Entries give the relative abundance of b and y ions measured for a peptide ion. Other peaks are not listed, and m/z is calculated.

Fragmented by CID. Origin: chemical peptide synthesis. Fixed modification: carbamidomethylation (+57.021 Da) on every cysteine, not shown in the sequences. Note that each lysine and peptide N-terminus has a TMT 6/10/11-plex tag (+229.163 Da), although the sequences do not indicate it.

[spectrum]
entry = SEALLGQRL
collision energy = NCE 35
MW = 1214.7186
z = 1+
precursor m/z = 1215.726
mass/charge | int | Annotation
416.262 | 0.020 | y3
446.245 | 0.190 | b2
473.283 | 0.060 | y4
517.282 | 0.380 | b3
586.367 | 0.060 | y5
630.366 | 0.680 | b4
699.451 | 0.070 | y6
743.450 | 0.700 | b5
770.488 | 1.000 | y7
800.472 | 0.280 | b6
899.531 | 0.070 | y8
928.530 | 0.470 | b7
1084.631 | 0.810 | b8

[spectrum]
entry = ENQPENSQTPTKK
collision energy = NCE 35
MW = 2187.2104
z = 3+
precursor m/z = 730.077
mass/charge | int | Annotation
359.213 | 0.239 | b1
376.276 | 0.239 | y1
466.321 | 0.676 | y4^2
473.256 | 0.141 | b2
516.845 | 0.239 | y5^2
580.874 | 0.085 | y6^2
601.314 | 0.817 | b3
624.390 | 0.113 | y7^2
681.411 | 0.324 | y8^2
698.367 | 0.690 | b4
745.933 | 0.042 | y9^2
794.459 | 0.690 | y10^2
827.410 | 0.394 | b5
834.581 | 0.056 | y3
858.488 | 0.099 | y11^2
906.978 | 0.225 | b12^2
915.510 | 0.197 | y12^2
931.634 | 1.000 | y4
941.453 | 0.113 | b6
1028.485 | 0.127 | b7
1032.682 | 0.197 | y5
1156.543 | 0.225 | b8
1160.740 | 0.042 | y6
1247.772 | 0.042 | y7
1257.591 | 0.141 | b9
1490.858 | 0.028 | y9
1587.911 | 0.042 | y10

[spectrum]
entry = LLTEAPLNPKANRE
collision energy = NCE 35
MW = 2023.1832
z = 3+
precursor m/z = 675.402
mass/charge | int | Annotation
304.162 | 0.019 | y2
343.254 | 0.415 | b1
418.204 | 0.057 | y3
456.338 | 0.358 | b2
472.280 | 0.490 | y6^2
489.242 | 0.132 | y4
529.301 | 0.321 | y7^2
557.386 | 0.226 | b3
585.843 | 0.094 | y8^2
634.370 | 0.830 | y9^2
686.429 | 0.830 | b4
734.409 | 0.245 | y11^2
757.466 | 1.000 | b5
768.482 | 0.189 | b10^2
784.933 | 0.773 | y12^2
804.000 | 0.189 | b11^2
841.475 | 0.660 | y13^2
846.500 | 0.094 | y5
854.518 | 0.057 | b6
861.022 | 0.132 | b12^2
939.072 | 0.057 | b13^2
943.552 | 0.509 | y6
967.603 | 0.170 | b7
1057.595 | 0.170 | y7
1081.646 | 0.189 | b8
1170.679 | 0.038 | y8
1267.732 | 0.208 | y9
1338.769 | 0.057 | y10
1467.812 | 0.019 | y11

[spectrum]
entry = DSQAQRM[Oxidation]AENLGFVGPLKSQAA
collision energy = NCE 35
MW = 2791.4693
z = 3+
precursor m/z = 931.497
mass/charge | int | Annotation
345.197 | 0.214 | b1
472.292 | 0.071 | y7^2
631.325 | 0.143 | b4
688.825 | 0.071 | b10^2
733.441 | 0.143 | y5
745.367 | 0.143 | b11^2
773.878 | 0.286 | b12^2
847.412 | 0.786 | b13^2
896.946 | 0.571 | b14^2
943.577 | 0.357 | y7
1000.599 | 1.000 | y8
1099.667 | 0.286 | y9
1224.647 | 0.428 | y21^2
1246.736 | 0.071 | y10
1303.757 | 0.214 | y11
1530.884 | 0.071 | y13

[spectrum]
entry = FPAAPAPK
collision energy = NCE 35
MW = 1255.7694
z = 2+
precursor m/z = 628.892
mass/charge | int | Annotation
321.213 | 0.020 | y4^2
376.276 | 0.060 | y1
377.239 | 0.630 | b1
392.250 | 0.020 | y6^2
473.328 | 0.500 | y2
474.291 | 0.080 | b2
544.366 | 0.040 | y3
545.328 | 0.180 | b3
616.366 | 0.330 | b4
641.418 | 0.480 | y4
712.456 | 0.100 | y5
713.418 | 0.020 | b5
783.493 | 0.050 | y6
784.456 | 0.150 | b6
880.545 | 1.000 | y7
881.508 | 0.230 | b7

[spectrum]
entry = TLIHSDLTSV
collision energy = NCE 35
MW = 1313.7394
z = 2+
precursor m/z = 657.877
mass/charge | int | Annotation
306.166 | 0.020 | y3
331.218 | 0.010 | b1
391.242 | 0.080 | b5^2
419.250 | 0.010 | y4
444.302 | 0.060 | b2
448.756 | 1.000 | b6^2
505.298 | 0.920 | b7^2
534.277 | 0.190 | y5
555.821 | 0.710 | b8^2
557.386 | 0.240 | b3
599.337 | 0.380 | b9^2
621.309 | 0.030 | y6
694.445 | 0.210 | b4
758.368 | 0.090 | y7
781.477 | 0.080 | b5
871.452 | 0.010 | y8
896.504 | 0.100 | b6
1009.588 | 0.090 | b7
1110.636 | 0.010 | b8

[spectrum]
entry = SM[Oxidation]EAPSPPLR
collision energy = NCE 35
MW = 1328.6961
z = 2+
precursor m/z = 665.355
mass/charge | int | Annotation
317.202 | 0.050 | b1
385.256 | 0.030 | y3
464.238 | 0.050 | b2
482.309 | 0.290 | y4
569.341 | 0.050 | y5
593.280 | 0.590 | b3
737.430 | 1.000 | y7
761.370 | 0.040 | b5
848.402 | 0.430 | b6
866.473 | 0.090 | y8
1013.508 | 0.050 | y9
1155.592 | 0.130 | b9

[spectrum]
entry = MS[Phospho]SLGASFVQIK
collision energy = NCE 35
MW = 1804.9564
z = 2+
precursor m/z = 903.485
mass/charge | int | Annotation
361.211 | 0.060 | b1
376.276 | 0.270 | y1
475.797 | 0.030 | y6^2
489.360 | 0.140 | y2
528.209 | 0.050 | b2
615.241 | 0.020 | b3
617.418 | 0.170 | y3
639.885 | 0.020 | y10^2
716.487 | 0.170 | y4
728.325 | 0.090 | b4
785.347 | 0.070 | b5
856.384 | 0.290 | b6
863.555 | 1.000 | y5
943.416 | 0.010 | b7
950.587 | 0.230 | y6
1021.624 | 0.110 | y7
1078.646 | 0.330 | y8
1090.484 | 0.010 | b8
1189.553 | 0.110 | b9
1191.730 | 0.110 | y9
1278.762 | 0.300 | y10
1317.611 | 0.060 | b10
1430.695 | 0.110 | b11
1445.760 | 0.010 | y11

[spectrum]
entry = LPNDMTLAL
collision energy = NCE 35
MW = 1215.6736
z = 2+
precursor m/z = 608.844
mass/charge | int | Annotation
203.139 | 0.333 | y2
800.417 | 0.167 | b5
901.465 | 0.500 | b6
1014.549 | 1.000 | b7